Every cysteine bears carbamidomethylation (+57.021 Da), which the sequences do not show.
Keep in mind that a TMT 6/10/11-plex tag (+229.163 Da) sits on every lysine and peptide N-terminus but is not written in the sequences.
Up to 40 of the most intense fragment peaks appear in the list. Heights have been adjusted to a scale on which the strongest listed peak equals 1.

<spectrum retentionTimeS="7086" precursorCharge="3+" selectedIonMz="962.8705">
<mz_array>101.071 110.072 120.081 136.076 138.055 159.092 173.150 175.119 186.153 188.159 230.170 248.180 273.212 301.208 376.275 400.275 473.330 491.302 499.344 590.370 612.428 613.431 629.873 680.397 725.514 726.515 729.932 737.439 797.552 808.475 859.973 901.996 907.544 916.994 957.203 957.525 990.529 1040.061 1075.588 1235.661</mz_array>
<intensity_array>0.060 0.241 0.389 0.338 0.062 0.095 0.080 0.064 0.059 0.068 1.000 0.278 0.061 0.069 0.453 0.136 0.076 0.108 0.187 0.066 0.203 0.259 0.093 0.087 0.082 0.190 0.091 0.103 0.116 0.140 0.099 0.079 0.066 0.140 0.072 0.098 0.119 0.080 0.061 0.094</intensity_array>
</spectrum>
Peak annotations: 101.071: immonium Q | 120.081: immonium F | 230.170: cleaved tag | 273.212: a1 | 301.208: b1 | 376.275: y1 | 491.302: y2 | 590.370: y3 | 629.873: b7^2+ | 680.397: b8^2+ | 729.932: b9^2+ | 737.439: y4 | 808.475: y5 | 859.973: b11^2+ | 907.544: y6 | 916.994: b12^2+ | 990.529: b13^2+ | 1040.061: b14^2+ | 1075.588: b15^2+
Proposed peptide: ATEEQLKTVMENFVAFVDK
P(correct): 99%
Modifications: only the fixed ones
Formula: C122[13C]12H215N26[15N]3O38S
Monoisotopic mass: 2885.5817 Da
Matched intensity: 53%
Bonds covered: 12 of 18
Protein: Albumin (ALB, P02769)
Taxon: Bos taurus
Order not shown by the fragments: T2-K7, M10-E11

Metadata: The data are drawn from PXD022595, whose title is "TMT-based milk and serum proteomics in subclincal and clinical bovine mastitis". Species sampled: Bos taurus. Naturally occurring bovine mastitis was studied by quantifying milk and serum proteome changes in healthy cows, cows with subclinical mastitis and cows with clinical mastitis. Samples from individual cows were TMT sixplex labelled together with a pooled internal standard and analysed by shotgun LC-MS/MS; these runs are the serum sets. Recorded for this sample: material: serum. Digest: trypsin. The instrument in this experiment was Q Exactive.